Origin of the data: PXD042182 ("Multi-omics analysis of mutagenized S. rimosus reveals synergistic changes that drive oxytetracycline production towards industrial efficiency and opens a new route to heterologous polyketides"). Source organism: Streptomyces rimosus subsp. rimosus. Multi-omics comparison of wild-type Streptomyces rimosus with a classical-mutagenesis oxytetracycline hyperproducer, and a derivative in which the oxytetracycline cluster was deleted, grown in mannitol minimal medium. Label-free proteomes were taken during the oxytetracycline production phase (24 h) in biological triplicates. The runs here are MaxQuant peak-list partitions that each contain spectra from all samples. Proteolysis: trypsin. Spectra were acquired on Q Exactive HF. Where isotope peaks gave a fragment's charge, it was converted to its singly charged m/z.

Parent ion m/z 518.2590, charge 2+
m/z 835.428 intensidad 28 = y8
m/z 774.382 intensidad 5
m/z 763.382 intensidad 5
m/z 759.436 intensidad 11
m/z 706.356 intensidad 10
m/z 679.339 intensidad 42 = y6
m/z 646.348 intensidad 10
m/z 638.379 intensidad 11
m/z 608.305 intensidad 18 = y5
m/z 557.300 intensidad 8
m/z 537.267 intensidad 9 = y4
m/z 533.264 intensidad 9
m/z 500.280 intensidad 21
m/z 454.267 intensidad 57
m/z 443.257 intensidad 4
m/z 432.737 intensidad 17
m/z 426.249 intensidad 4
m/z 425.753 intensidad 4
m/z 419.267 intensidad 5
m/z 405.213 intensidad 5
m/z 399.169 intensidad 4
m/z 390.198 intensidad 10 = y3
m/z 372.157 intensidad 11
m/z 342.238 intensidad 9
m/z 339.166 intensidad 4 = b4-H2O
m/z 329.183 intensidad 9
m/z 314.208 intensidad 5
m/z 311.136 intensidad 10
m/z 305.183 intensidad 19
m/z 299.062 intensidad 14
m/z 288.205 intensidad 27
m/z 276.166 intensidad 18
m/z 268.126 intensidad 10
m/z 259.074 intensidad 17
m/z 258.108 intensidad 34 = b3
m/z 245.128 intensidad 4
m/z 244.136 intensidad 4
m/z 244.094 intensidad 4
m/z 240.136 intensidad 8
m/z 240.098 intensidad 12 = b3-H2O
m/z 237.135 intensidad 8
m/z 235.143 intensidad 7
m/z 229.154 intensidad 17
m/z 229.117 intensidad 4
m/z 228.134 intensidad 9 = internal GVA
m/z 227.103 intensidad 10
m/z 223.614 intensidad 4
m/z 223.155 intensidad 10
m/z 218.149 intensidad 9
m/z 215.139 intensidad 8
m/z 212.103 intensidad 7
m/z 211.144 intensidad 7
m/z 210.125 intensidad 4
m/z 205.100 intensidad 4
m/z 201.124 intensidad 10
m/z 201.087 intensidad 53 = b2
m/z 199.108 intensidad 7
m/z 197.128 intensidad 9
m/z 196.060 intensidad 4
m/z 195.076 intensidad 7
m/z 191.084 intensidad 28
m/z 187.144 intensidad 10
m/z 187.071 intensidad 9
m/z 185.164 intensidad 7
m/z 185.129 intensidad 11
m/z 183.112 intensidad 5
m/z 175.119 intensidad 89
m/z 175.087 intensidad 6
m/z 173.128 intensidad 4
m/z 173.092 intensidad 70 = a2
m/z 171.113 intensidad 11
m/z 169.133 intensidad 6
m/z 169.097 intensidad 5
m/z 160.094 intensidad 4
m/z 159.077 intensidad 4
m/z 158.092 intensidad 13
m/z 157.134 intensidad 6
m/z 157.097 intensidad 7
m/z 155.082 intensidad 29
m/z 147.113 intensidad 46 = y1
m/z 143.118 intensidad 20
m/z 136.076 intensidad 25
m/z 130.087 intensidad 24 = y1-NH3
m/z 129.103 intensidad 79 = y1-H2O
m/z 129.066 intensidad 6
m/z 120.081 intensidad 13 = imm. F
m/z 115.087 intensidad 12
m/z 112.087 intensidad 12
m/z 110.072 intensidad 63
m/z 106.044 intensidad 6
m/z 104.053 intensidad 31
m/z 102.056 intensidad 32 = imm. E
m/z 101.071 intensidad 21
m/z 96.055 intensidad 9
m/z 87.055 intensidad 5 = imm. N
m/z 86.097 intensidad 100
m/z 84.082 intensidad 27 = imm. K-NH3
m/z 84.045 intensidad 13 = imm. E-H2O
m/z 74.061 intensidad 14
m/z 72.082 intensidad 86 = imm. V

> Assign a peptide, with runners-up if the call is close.
AEGVAAFNEK (0.99)

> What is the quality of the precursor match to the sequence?
Against the calculated m/z of 518.2589, the error is +0.2 ppm.

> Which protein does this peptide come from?
2,3-dehydroadipyl-CoA hydratase (paaF3, A0ABY3YZC5), residues 247 to 256.